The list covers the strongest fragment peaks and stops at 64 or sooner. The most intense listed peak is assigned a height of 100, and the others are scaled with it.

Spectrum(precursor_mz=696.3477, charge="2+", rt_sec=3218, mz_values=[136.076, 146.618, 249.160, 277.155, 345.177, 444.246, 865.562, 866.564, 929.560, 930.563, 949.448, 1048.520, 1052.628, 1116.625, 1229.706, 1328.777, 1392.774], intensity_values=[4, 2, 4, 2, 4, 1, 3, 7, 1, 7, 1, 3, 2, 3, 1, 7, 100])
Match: SQM(ox)QTSVGIVPTQ
Assignment confidence: possible
Lower-ranked matches: nothing close
Peak labels: 345.177 [y3], 444.246 [y4]

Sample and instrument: The sample under study is from Homo sapiens. The sample: run type: fraction series; strain: SK-N-MC expressing HLA-A*02:01; material: cells; health: Ewing sarcoma; treatment: untreated; extract: HLA class I peptides (bb7.2 immunoprecipitation); fraction: 5. Digestion protocol: none (no protease). Spectrometer: Orbitrap Fusion.